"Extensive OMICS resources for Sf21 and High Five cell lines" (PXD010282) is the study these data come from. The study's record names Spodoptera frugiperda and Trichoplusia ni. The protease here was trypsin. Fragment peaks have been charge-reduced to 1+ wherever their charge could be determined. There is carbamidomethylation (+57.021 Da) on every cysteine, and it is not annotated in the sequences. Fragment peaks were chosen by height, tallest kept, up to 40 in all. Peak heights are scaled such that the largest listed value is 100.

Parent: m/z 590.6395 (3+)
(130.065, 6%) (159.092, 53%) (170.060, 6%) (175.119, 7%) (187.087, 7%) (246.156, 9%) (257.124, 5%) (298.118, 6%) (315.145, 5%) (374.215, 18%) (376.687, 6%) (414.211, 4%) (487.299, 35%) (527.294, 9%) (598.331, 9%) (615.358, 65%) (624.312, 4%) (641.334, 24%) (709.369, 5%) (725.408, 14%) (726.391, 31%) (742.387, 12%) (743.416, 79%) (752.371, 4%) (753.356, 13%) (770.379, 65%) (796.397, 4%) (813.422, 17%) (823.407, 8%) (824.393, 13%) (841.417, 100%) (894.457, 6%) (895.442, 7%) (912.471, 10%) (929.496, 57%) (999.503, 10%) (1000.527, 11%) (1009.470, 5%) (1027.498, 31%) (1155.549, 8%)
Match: QREINEAWQQLQAR, firm, 99%
Modified residues: none
Formula: C75H120N26O24
Calculated monoisotopic mass: 1768.8969 Da
Share of listed intensity explained: 92%
Residues the ladder does not order: Q1-E3
Fragment annotation: 175.12: y1, 246.16: y2, 374.22: y3, 487.30: y4, 615.36: y5, 743.42: y6, 929.50: y7, 1000.53: y8, 414.21: b3, 527.29: b4, 641.33: b5, 770.38: b6, 841.42: b7, 1027.50: b8, 1155.55: b9, 598.33: y5-NH3, 726.39: y6-NH3, 912.47: y7-NH3, 624.31: b5-NH3, 752.37: b6-H2O, 753.36: b6-NH3, 376.69: b6-H2O++, 823.41: b7-H2O, 824.39: b7-NH3, 742.39: a6, 813.42: a7, 999.50: a8, 257.12: int QQ, 315.15: int WQ, 159.09: imm W